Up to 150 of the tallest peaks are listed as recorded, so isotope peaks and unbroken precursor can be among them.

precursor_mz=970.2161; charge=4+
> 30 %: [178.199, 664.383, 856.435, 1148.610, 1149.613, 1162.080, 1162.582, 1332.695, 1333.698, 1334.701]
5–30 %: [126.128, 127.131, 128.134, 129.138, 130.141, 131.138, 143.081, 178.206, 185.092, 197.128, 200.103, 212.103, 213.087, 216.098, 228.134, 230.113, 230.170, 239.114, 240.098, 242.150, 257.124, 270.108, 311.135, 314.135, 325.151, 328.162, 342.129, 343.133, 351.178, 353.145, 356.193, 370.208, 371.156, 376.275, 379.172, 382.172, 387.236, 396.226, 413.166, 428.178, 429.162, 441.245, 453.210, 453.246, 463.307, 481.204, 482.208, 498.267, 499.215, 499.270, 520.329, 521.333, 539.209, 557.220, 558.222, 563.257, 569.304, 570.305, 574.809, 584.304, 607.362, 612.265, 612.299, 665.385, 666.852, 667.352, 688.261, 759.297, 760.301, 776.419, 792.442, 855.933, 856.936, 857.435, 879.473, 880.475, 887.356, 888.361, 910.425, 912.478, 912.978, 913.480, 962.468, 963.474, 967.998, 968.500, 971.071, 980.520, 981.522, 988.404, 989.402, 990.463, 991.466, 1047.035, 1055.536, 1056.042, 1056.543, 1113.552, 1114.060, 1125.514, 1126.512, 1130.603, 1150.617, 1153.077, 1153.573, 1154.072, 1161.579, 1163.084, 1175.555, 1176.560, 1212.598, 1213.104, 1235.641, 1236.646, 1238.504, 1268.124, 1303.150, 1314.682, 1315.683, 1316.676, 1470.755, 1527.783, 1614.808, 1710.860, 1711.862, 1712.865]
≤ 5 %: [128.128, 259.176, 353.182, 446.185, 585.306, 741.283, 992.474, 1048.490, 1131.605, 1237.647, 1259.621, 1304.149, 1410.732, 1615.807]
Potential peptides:
  AAVQQAPDESQMAQTPDGTQLPSGHPSPATSQGSGSK[TMT6plex] (secure)
Chemical formula: C157[13C]4H258N47[15N]O61S
Precursor mass error: -0.9 ppm
Explained intensity: 59%
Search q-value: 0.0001
From protein: 5-aminolevulinate synthase, non-specific, mitochondrial (Alas1, Q8VC19)
Protein positions: 73-109
Taxon: Mus musculus
Observed mass: 3876.835 Da
Order not shown by the fragments: P7-E9, S10-Q11, M12-T15, P16-D17, G18-Q20, P22-H25, P28-A29
Fragment assignments: tag reporter at 126.128, tag reporter at 127.131, tag reporter at 128.128, tag reporter at 128.134, tag reporter at 129.138, tag reporter at 130.141, tag reporter at 131.138, b2 at 143.081, tag ion at 230.170, b3 at 242.150, int. PDG at 270.108, int. TPD at 314.135, int. QQA at 328.162, int. PDE at 342.129, int. PDE iso1 at 343.133, b4-NH3 at 353.182, int. VQQ at 356.193, b4 at 370.208, int. TPDG at 371.156, y1 at 376.275, int. PSGH at 379.172, int. APDE at 413.166, int. PDES at 429.162, y2 at 463.307, b5 at 498.267, int. PDGTQ at 499.215, b5 iso1 at 499.270, y3 at 520.329, y3 iso1 at 521.333, int. PDESQ at 557.220, int. PDESQ iso1 at 558.222, int. PSGHPS at 563.257, b6 at 569.304, b6 iso1 at 570.305, y10^2 at 574.809, y4 at 607.362, int. PDGTQL at 612.299, y5 at 664.383, y5 iso1 at 665.385, y12^2 at 666.852, y12^2 iso1 at 667.352, int. PDESQM at 688.261, y6 at 792.442, y16^2 at 855.933, y7 at 879.473, y7 iso1 at 880.475, b9 at 910.425, y17^2 at 912.478, y17^2 iso1 at 912.978, y17^2 iso2 at 913.480, y18-NH3^2 at 967.998, y18-NH3^2 iso1 at 968.500, y8 at 980.520, y8 iso1 at 981.522, y20-NH3^2 at 1047.035, y20^2 at 1055.536, y20^2 iso1 at 1056.042, y20^2 iso2 at 1056.543, b11 at 1125.514, b11 iso1 at 1126.512, y10-H2O at 1130.603, y10-H2O iso1 at 1131.605, y10 at 1148.610, y10 iso1 at 1149.613, y10 iso2 at 1150.617, y22^2 at 1161.579, y11 at 1235.641, y11 iso1 at 1236.646, y11 iso2 at 1237.647, y12-H2O at 1314.682, y12-H2O iso1 at 1315.683, y12-H2O iso2 at 1316.676, y12 at 1332.695, y12 iso1 at 1333.698, y12 iso2 at 1334.701, y16 at 1710.860, y16 iso1 at 1711.862, y16 iso2 at 1712.865

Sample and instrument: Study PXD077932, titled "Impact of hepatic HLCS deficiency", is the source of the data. The sample was sourced from Mus musculus. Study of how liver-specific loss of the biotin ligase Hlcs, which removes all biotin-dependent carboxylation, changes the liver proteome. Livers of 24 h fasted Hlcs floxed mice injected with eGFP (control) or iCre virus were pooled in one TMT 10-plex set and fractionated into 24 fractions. Recorded for this sample: run type: fraction series; material: liver; genotype: Hlcs floxed; time: 24 h fasted; tmt mix: eGFP-injected control and iCre-injected Hlcs liver knockout; fraction: 7. Protein cleavage by trypsin. Acquired on Orbitrap Fusion Lumos with HCD.